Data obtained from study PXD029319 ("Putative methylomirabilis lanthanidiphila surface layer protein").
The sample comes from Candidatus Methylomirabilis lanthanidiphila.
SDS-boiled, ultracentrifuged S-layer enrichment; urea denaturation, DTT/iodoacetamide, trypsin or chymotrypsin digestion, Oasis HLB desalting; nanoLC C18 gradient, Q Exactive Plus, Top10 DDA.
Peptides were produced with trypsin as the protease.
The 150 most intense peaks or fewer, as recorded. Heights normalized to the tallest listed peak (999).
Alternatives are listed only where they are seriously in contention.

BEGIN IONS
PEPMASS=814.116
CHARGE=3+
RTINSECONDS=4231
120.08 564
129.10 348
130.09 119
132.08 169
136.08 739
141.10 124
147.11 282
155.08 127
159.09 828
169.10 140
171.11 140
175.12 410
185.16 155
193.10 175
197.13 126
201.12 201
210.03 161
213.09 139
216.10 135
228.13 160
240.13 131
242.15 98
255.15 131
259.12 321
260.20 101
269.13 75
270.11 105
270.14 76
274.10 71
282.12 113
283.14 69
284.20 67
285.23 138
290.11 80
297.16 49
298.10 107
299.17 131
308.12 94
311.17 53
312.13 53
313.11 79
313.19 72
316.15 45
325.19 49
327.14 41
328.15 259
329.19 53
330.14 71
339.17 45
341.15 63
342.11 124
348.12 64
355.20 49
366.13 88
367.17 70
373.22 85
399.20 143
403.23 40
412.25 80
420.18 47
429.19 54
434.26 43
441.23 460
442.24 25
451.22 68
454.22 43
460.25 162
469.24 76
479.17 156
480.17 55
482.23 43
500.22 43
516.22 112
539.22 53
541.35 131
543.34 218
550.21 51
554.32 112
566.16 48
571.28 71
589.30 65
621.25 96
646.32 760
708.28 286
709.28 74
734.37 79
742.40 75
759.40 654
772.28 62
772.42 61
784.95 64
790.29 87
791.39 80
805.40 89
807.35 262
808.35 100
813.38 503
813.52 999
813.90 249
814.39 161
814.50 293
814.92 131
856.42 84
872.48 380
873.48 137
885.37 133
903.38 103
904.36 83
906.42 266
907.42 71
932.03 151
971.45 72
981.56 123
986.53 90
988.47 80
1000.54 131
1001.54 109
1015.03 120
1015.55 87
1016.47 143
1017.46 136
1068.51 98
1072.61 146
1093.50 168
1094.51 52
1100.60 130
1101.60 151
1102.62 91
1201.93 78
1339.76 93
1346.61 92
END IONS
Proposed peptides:
#1 YSDLVGLRPVPAATQLLGESTPR: 99%
Molecular formula: C108H178N30O34
Calculated monoisotopic mass: 2439.3122 Da
Backbone bonds with an ion: 13 of 22
Protein: Membrane protein (MELA_01469, A0A564ZIT6)
Residues: 355-377
Species: Candidatus Methylomirabilis
Neutral mass: 2439.326 Da
Peak assignments: 136.08 imm(Y), 175.12 y1, 240.13 int. PAA, 255.15 y2-NH3, 274.10 int. GES, 284.20 int. LLG, 316.15 int. SDL, 348.12 b3-H2O, 366.13 b3, 373.22 y3, 412.25 int. QLLG, 442.24 y4-H2O, 460.25 y4, 571.28 y5-H2O, 589.30 y5, 646.32 y6, 759.40 y7, 872.48 y8, 873.48 y8 M+1, 932.03 y18^2, 981.56 y19^2, 1000.54 y9, 1072.61 a10, 1100.60 b10, 1101.60 y10